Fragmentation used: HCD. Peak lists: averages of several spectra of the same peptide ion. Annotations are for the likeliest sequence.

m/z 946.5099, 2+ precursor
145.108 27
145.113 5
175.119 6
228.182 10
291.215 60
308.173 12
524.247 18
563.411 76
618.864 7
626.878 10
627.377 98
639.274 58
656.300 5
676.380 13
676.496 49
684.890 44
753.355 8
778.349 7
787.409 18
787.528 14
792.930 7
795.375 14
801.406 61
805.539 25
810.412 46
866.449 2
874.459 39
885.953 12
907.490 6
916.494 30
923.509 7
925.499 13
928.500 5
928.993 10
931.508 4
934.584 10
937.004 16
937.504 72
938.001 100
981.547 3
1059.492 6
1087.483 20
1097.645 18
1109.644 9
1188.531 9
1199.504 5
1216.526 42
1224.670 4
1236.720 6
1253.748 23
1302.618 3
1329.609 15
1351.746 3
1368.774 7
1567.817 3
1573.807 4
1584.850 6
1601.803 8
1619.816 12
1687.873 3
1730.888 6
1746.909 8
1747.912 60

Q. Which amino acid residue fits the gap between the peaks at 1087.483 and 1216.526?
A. The spacing comes out at 129.043. That corresponds to glutamate (E), residue mass 129.043.

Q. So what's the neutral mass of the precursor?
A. 1891.005 Da. Working: subtract the proton mass 1.00728 from the m/z, then multiply by 2.

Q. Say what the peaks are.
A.
291.22: y1 +K(+144.10)
563.41: y2 +K(+144.10)
676.50: y3 +I
805.54: y4 +E
934.58: y5 +E
1097.65: y6 +Y
1253.75: y7 +R
627.38: y7(2+)
1368.77: y8 +D
684.89: y8(2+)
1584.85: y10 +SE
792.93: y10(2+)
308.17: b1 +(+144.10)-Y
524.25: b3 +SE
639.27: b4 +D
795.38: b5 +R
1087.48: b7 +YE
1216.53: b8 +E
1329.61: b9 +I
1601.80: b10 +K(+144.10)
801.41: b10(2+)
787.53: y4-H2O
1236.72: y7-NH3
618.86: y7-NH3(2+)
1351.75: y8-NH3
676.38: y8-NH3(2+)
1567.82: y10-NH3
778.35: b5-NH3
1199.50: b8-NH3
656.30: b9-H2O(2+)
1059.49: a7
1188.53: a8
1573.81: a10
937.50: p-H2O(2+)
938.00: p-NH3(2+)
145.11: cleaved tag

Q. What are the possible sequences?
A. {"(+144.10)-YSEDRYEEIK(+144.10)K(+144.10)": "confident"}

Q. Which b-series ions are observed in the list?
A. b1, b3, b4, b5, b7, b8, b9 and b10.

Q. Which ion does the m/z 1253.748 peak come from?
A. The ion y7 accounts for m/z 1253.748: the last 7 residues (RYEEIKK), charge 1+.

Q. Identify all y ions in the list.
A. y1, y2, y3, y4, y5, y6, y7, y8 and y10.